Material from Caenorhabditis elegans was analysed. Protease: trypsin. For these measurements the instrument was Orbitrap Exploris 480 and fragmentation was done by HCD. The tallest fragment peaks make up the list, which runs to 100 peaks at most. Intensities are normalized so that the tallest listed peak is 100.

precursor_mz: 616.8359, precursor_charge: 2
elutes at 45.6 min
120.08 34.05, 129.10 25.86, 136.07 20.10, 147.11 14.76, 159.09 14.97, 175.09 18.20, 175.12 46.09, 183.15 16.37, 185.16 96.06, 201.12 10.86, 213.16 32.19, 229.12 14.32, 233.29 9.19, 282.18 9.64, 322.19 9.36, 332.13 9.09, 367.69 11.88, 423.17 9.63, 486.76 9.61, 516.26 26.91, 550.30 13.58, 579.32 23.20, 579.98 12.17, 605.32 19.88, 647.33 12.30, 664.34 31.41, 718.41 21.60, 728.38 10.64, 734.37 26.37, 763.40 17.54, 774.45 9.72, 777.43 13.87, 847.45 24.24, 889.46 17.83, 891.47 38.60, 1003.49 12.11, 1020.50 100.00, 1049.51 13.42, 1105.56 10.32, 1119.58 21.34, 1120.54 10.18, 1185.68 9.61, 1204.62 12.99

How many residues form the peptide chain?
10 residues long.

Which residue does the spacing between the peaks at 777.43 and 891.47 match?
The residue matching the gap of 114.04 is asparagine (N), residue mass 114.04.

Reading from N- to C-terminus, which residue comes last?
R (arginine).

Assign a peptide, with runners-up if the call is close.
IVENLNFLDR - near certain, 99%

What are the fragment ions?
120.08 immonium F, 175.12 y1, 185.16 a2, 201.12 internal VE-CO, 213.16 b2, 229.12 internal VE, 550.30 y4, 664.34 y5, 777.43 y6, 891.47 y7, 1003.49 y8-NH3, 1020.50 y8, 1119.58 y9

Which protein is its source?
F-box domain-containing protein (fbxa-167, O45285), residues 85 to 94.